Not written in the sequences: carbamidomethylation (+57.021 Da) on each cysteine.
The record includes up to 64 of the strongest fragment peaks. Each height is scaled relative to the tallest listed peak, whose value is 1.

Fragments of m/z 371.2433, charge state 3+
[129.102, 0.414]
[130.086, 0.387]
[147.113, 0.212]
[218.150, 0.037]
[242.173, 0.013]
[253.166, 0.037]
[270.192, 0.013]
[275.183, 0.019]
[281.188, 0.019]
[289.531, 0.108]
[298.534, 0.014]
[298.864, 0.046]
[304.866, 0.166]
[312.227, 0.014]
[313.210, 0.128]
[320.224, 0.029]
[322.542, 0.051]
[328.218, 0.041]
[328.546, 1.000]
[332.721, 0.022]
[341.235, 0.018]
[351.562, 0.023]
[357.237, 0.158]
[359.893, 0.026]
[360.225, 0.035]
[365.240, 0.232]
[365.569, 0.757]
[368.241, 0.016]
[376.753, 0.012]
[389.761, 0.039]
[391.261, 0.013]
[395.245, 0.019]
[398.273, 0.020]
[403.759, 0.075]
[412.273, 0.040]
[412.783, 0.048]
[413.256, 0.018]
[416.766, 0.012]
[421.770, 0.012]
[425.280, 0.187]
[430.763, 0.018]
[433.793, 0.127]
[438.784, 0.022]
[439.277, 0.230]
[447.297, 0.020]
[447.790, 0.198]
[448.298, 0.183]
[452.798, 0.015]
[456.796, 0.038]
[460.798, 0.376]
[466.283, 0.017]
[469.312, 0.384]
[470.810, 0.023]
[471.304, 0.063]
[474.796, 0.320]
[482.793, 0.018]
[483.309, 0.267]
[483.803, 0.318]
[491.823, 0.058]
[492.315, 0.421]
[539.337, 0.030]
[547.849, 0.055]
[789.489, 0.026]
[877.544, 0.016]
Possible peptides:
* LRVRRAAAAK (prob. 0.99)
Elemental formula: C47H90N20O11
Bonds covered: 6 of 9
Species: Trichoplusia ni
Observed mass: 1110.708 Da
Residues whose order the peaks leave open: L1-R2, V3-R5
Ion assignments: 147.113 is y1, 218.150 is y2, 360.225 is y4, 421.770 is y8 2+, 270.192 is b2, 341.235 is b5 2+, 376.753 is b6 2+, 412.273 is b7 2+, 447.790 is b8 2+, 483.309 is b9 2+, 129.102 is y1-H2O, 130.086 is y1-NH3, 413.256 is y8-NH3 2+, 253.166 is b2-NH3, 332.721 is b5-NH3 2+, 368.241 is b6-NH3 2+, 403.759 is b7-NH3 2+, 877.544 is b8-NH3, 438.784 is b8-H2O 2+, 439.277 is b8-NH3 2+, 474.796 is b9-NH3 2+, 365.240 is prec-H2O 3+, 365.569 is prec-NH3 3+

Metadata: The biological material was derived from Trichoplusia ni. Peptides were generated by digestion with trypsin. Measured on Orbitrap Exploris 480 (HCD).